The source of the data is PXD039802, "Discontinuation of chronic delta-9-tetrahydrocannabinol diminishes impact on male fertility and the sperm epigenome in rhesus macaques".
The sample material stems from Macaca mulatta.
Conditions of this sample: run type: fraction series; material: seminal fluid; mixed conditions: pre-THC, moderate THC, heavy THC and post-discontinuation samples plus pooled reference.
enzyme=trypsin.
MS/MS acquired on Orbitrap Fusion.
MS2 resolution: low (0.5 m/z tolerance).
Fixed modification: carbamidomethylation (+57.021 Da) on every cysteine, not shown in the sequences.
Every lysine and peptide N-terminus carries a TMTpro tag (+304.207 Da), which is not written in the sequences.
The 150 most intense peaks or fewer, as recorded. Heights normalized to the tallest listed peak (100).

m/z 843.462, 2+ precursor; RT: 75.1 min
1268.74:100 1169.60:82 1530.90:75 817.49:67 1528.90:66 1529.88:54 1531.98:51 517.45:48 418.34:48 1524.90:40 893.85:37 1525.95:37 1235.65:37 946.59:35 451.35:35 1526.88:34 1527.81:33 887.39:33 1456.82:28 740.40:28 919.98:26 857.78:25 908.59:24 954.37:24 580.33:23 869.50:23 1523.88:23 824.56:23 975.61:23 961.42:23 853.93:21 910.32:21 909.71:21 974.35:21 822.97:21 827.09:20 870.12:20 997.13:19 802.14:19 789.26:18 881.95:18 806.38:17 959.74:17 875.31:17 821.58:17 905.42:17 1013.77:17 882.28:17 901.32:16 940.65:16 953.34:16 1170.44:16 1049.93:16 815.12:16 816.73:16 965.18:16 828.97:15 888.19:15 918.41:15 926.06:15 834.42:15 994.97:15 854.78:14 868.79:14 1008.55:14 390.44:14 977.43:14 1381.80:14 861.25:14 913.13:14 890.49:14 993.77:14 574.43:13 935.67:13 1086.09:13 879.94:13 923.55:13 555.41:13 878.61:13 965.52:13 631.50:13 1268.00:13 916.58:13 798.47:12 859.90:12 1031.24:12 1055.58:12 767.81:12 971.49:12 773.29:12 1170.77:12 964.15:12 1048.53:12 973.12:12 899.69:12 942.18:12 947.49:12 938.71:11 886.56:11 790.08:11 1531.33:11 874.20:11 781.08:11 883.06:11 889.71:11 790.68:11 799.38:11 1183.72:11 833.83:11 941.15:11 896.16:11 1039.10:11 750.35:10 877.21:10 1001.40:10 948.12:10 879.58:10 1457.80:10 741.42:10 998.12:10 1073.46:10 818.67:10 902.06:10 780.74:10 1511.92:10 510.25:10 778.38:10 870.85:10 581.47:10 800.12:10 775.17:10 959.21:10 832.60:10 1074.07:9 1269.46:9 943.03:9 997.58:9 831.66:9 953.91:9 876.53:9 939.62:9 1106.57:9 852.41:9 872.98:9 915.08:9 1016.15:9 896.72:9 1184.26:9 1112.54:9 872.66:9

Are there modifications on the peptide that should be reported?
No, nothing to report.

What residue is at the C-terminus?
Lysine [K].

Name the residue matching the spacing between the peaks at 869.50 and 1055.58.
Between the peaks lies a gap of 186.08, matching tryptophan (W), for which the residue mass is 186.08.

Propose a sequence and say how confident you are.
- IVGGWECEK (near certain, 99%)

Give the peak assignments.
1268.74  y8
1169.60  y7
817.49  b5
517.45  b2
418.34  b1
1235.65  b8
946.59  b6
451.35  y1
740.40  y3
580.33  y2
869.50  y4
1170.44  y7 13C
834.42  p-18^2
390.44  a1
574.43  b3
631.50  b4
1055.58  y5
947.49  b6 13C
741.42  y3 13C
818.67  b5 13C
581.47  y2 13C
1106.57  b7
1112.54  y6